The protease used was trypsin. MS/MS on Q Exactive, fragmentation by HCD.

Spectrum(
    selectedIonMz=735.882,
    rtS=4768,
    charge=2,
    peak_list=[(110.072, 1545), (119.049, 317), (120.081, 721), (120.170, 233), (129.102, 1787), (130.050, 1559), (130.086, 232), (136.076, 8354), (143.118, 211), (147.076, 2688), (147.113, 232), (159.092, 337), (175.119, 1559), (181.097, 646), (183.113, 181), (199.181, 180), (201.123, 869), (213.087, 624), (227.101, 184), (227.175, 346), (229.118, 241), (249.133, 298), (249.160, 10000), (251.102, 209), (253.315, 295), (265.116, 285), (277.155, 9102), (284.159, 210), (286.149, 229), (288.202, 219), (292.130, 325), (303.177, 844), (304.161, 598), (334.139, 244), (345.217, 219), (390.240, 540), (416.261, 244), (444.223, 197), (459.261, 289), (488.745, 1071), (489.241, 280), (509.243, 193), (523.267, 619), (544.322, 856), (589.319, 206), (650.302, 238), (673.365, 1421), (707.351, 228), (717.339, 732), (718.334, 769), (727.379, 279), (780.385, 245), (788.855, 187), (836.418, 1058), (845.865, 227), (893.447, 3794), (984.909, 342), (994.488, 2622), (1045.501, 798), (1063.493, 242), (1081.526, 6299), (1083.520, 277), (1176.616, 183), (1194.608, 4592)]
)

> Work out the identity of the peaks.
* 249.160 = a(2)
* 277.155 = b(2)
* 136.076 = Imm-Y
* 1081.526 = y(9)
* 1194.608 = y(10)
* 893.447 = y(7)
* 994.488 = y(8)
* 175.119 = y(1)
* 673.365 = y(5)
* 488.745 = y(8)-H2O(2+)
* 836.418 = y(6)
* 201.123 = internal-LS
* 544.322 = y(4)
* 303.177 = y(2)
* 390.240 = b(3)
* 227.175 = internal-LL
* 459.261 = b(4)-H2O
* 489.241 = y(8)-NH3(2+)
* 727.379 = p-NH3(2+)
* 780.385 = b(7)-H2O
* 416.261 = y(3)
* 286.149 = y(2)-NH3
* 1176.616 = y(10)-H2O
* 183.113 = internal-LS-H2O
* 199.181 = internal-LL-CO

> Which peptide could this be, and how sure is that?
{"YLLSTGYEQIQR": "99%"}